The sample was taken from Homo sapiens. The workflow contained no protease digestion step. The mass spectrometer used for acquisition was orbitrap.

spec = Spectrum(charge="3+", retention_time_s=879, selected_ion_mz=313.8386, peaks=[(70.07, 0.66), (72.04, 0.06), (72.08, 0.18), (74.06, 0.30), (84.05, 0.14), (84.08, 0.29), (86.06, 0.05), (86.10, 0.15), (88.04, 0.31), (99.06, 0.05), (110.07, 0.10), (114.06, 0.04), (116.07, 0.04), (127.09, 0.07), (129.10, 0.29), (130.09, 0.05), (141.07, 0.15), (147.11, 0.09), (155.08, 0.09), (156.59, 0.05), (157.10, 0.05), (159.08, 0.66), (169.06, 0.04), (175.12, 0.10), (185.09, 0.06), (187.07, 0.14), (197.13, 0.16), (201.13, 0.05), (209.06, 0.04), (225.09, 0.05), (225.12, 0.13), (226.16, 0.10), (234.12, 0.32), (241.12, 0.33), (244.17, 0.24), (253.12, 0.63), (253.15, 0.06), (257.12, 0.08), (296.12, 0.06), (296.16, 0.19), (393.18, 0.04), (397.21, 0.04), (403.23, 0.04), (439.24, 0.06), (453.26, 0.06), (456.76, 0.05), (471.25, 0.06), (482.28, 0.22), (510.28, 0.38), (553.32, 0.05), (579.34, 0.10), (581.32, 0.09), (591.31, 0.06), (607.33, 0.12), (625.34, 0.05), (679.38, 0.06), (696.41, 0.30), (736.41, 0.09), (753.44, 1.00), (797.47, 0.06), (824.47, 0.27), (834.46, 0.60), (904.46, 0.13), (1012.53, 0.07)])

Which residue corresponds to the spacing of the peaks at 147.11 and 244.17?
The gap amounts to 97.06; the matching residue is proline (P) at residue mass 97.05.

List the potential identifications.
  DAGPRQAPK [95%]

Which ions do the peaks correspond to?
{"70.07": "imm P", "74.06": "y(1)^2", "84.05": "imm Q-NH3", "84.08": "imm K-NH3", "88.04": "a(1)", "127.09": "int. GP-CO", "129.10": "y(1)-H2O", "130.09": "y(1)-NH3", "147.11": "y(1)", "155.08": "int. GP", "159.08": "a(2)", "169.06": "b(2)-H2O", "187.07": "b(2)", "226.16": "y(2)-H2O", "244.17": "y(2)", "397.21": "b(8)^2", "439.24": "int. GPRQ", "453.26": "int. PRQA", "679.38": "y(6)-NH3", "696.41": "y(6)", "736.41": "y(7)-NH3", "753.44": "y(7)", "824.47": "y(8)"}

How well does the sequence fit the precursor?
m/z (calc) = 313.8384; error = +0.6 ppm.

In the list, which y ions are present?
y1, y2, y6, y7 and y8.